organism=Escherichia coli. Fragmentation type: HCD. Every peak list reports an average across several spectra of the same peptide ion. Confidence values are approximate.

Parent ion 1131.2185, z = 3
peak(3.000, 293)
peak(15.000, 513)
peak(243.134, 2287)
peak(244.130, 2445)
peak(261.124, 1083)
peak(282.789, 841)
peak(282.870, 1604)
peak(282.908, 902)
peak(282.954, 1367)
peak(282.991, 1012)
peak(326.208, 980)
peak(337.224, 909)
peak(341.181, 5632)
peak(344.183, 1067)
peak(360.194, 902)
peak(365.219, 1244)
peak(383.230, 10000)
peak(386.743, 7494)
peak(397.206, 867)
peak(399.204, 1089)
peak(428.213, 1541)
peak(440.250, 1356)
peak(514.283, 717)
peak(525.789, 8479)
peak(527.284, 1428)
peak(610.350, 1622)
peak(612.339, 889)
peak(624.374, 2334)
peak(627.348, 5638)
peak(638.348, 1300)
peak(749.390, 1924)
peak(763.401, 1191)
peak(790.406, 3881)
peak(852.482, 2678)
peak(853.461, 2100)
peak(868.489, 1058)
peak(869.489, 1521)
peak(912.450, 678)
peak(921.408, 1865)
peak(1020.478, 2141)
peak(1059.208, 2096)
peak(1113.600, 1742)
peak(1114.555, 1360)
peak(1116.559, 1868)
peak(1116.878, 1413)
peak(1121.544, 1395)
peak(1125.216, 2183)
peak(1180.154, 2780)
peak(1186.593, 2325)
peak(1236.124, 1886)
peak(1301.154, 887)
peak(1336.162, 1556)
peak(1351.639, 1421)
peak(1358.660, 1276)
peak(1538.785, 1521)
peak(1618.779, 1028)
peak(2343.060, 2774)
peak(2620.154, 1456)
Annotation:
y_7^2+	386.743
internal-AEVP	397.206
y_9^2+	525.789
y_8-18	869.489
y_16-17^2+	912.450
b_8	921.408
b_9	1020.478
y_28^3+	1059.208
precursor-18^3+	1125.216
y_21^2+	1186.593
y_22^2+	1236.124
y_24^2+	1336.162
b_23	2620.154
Assignment: SENAYRAEVPLYASMLTQAMDYDRILAGSR (0.60)